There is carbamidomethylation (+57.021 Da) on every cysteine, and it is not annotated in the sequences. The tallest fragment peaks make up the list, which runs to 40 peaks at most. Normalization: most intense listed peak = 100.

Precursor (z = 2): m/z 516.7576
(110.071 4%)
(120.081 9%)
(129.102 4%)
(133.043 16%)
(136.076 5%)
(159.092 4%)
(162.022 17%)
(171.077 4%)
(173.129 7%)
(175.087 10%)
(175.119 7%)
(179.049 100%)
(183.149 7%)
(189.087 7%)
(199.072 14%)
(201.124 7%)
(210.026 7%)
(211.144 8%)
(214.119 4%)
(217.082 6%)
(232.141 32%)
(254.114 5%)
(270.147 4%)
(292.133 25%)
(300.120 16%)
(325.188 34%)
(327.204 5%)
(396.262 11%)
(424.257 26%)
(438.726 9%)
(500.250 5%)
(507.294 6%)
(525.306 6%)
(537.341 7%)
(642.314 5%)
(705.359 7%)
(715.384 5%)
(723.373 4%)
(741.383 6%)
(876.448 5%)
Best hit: DTTPLNVLC (very strong)
Modified residues: only the fixed ones; Elemental formula: C43H73N11O16S; Theoretical neutral mass: 1031.4957 Da; Precursor error: +4.7 ppm; Share of listed intensity explained: 63%; Cleavages seen: 5 of 8; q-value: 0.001; Taxon: Homo sapiens; Observed mass: 1031.501 Da; Specificity: one end was not made by the enzyme; Residues the ladder does not order: D1-T2, P4-N6
Fragment matches:
179.049 y1
292.133 y2
715.384 y6
217.082 b2
642.314 b6
741.383 b7
199.072 b2-H2O
300.120 b3-H2O
723.373 b7-H2O
189.087 a2
183.149 internal PL-CO
211.144 internal PL
214.119 internal NV
325.188 internal PLN
327.204 internal LNV
424.257 internal PLNV
537.341 internal PLNVL
133.043 immonium C(cam)

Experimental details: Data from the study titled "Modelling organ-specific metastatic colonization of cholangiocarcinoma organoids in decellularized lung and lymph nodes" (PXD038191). Sample: Homo sapiens. The sample: material: decellularized lung tissue. The proteins had been digested by trypsin. Tandem mass spectra were obtained on Orbitrap Fusion Lumos by means of HCD fragmentation.